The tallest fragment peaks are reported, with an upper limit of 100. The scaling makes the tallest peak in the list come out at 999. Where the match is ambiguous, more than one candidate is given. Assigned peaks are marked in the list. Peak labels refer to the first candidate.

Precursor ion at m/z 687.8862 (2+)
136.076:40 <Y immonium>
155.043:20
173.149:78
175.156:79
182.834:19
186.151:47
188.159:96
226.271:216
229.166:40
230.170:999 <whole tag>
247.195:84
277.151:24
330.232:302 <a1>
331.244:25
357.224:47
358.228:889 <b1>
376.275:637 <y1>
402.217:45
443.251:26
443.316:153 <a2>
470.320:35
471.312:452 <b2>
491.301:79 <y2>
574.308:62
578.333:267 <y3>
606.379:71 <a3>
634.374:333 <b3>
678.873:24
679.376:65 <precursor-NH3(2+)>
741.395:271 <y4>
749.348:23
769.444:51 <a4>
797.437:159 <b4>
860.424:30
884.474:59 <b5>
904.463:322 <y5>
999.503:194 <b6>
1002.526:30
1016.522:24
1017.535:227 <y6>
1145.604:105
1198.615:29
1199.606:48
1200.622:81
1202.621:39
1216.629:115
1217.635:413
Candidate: [TMT6plex]-QIYYSDK[TMT6plex]
Match confidence: 0.99
Molecular formula: C58[13C]8H101N11[15N]2O18
Monoisotopic mass: 1373.7597 Da
Mass error: -1.3 ppm
Backbone bonds with an ion: 6 of 6
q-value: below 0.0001

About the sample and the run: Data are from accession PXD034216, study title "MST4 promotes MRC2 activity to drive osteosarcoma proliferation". Organism: Homo sapiens. Recorded for this sample: strain: SaOS-2; material: osteosarcoma cells; tmt mix: MST4 overexpression and empty vector control, three replicates each. Proteins were digested with trypsin. Setup: Orbitrap Fusion, HCD.